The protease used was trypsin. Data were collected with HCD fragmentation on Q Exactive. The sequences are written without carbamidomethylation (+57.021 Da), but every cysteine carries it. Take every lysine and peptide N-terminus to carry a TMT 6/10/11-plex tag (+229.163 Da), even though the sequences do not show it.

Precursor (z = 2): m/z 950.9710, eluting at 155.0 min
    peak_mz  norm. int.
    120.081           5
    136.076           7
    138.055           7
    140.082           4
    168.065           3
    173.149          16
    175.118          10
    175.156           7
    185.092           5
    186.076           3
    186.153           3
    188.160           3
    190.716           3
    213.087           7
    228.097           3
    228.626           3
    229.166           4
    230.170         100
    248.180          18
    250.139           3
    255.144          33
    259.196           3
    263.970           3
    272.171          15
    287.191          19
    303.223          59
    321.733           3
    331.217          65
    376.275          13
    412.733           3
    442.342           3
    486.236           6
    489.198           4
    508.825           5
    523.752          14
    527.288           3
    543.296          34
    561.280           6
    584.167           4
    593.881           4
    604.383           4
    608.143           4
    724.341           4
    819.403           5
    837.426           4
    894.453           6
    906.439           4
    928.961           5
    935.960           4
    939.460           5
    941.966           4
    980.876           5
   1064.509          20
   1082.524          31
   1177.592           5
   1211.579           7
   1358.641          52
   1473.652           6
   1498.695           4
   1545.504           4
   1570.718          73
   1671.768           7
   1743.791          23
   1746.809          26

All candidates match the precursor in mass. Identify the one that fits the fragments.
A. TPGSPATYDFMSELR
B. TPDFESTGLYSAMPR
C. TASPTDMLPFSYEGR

Selected: B, TPDFESTGLYSAMPR.

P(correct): 0.99
Marked peaks: 120.081: imm. F, 136.076: imm. Y, 175.118: y1, 185.092: internal PD-28, 213.087: internal PD, 230.170: intact tag, 255.144: y2-17, 272.171: y2, 303.223: a1, 331.217: b1, 489.198: internal PDFE, 543.296: b3, 561.280: y5, 724.341: y6, 819.403: b5, 837.426: y7, 894.453: y8, 906.439: b6, 941.966: precursor-18^2, 1064.509: b8, 1082.524: y10, 1177.592: b9, 1211.579: y11, 1358.641: y12, 1473.652: y13, 1570.718: y14